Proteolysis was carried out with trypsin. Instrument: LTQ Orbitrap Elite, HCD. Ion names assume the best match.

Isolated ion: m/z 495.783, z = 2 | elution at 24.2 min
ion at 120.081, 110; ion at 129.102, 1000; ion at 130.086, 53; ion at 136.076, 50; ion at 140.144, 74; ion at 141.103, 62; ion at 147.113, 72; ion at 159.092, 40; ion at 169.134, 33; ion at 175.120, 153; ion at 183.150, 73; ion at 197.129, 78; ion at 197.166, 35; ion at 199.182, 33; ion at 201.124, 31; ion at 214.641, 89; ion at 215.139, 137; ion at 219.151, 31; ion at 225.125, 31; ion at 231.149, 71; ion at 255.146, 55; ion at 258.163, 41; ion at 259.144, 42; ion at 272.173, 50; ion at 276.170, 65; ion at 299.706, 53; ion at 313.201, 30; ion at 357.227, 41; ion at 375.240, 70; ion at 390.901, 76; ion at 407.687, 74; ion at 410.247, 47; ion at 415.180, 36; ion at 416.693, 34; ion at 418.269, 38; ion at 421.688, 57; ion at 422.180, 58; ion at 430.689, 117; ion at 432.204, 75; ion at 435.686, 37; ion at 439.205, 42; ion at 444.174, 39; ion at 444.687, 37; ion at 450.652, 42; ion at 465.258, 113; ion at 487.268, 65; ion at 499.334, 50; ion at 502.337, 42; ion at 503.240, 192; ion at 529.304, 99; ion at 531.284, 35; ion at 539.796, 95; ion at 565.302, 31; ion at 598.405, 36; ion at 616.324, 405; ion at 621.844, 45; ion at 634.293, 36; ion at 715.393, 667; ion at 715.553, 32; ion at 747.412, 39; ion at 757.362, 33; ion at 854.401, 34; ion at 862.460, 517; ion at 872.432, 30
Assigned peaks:
- 175.120: y1 +R
- 272.173: y2 +P
- 432.204: y3 +C[Carbamidomethyl]
- 503.240: y4 +A
- 616.324: y5 +L
- 715.393: y6 +V
- 862.460: y7 +F
- 276.170: b2 +KF
- 375.240: b3 +V
- 255.146: y2-17
- 415.180: y3-17
- 258.163: b2-18
- 259.144: b2-17
- 357.227: b3-18
- 487.268: prec-17^2
- 120.081: Imm-F
Likeliest peptide: KFVLAC[Carbamidomethyl]PR
Assignment confidence: 99%
Also possible: none found
Chemical formula: C45H75N13O10S
Calculated monoisotopic mass: 989.5481 Da
Share of listed intensity explained: 42%
Bonds covered: 7 of 7
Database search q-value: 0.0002
Residues the ladder does not order: none